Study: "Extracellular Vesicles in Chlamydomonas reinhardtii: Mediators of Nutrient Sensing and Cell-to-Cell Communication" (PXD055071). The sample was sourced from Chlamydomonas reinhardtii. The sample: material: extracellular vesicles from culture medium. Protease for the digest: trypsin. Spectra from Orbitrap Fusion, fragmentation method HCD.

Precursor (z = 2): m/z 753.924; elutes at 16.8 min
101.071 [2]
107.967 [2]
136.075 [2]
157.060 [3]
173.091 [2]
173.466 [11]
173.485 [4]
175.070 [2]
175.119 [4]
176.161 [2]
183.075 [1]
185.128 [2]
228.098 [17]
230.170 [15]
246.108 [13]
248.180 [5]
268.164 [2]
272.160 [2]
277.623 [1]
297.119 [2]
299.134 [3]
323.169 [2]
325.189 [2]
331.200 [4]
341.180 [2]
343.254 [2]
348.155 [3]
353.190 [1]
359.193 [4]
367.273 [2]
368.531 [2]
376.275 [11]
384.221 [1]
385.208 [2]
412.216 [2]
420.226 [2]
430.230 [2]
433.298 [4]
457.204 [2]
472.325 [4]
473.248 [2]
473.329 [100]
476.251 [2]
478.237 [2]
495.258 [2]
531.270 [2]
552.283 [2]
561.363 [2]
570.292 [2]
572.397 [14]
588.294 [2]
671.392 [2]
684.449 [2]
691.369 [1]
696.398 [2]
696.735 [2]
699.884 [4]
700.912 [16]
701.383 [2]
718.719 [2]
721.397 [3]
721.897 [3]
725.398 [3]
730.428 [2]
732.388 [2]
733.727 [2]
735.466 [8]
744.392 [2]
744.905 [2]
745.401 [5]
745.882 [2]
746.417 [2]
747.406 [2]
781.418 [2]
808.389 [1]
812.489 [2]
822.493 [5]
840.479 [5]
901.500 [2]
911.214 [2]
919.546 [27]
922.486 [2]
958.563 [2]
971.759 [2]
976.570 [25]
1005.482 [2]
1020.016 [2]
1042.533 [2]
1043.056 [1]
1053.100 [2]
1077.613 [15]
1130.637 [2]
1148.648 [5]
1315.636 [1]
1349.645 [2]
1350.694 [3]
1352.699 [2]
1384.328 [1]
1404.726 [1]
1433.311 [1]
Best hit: SSALATGPSYVPK[TMT6plex] [very strong, 99%]
Modifications: a TMT 6/10/11-plex tag on K13 | Share of listed intensity explained: 63% | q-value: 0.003 | Precursor neutral mass: 1505.833 Da | Residues the ladder does not order: none
What each peak is: 136.075 is imm(Y), 157.060 is b2-H2O, 173.091 is int AT, 175.070 is b2, 185.128 is int AL, 228.098 is b3-H2O, 230.170 is whole tag, 246.108 is b3, 272.160 is int SAL, 331.200 is a4, 341.180 is b4-H2O, 348.155 is int PSY, 359.193 is b4, 376.275 is y1, 412.216 is b5-H2O, 430.230 is b5, 473.329 is y2, 531.270 is b6, 570.292 is b7-H2O, 572.397 is y3, 588.294 is b7, 735.466 is y4, 745.401 is p-NH3 2+, 822.493 is y5, 919.546 is y6, 958.563 is y7-H2O, 976.570 is y7, 1077.613 is y8, 1130.637 is y9-H2O, 1148.648 is y9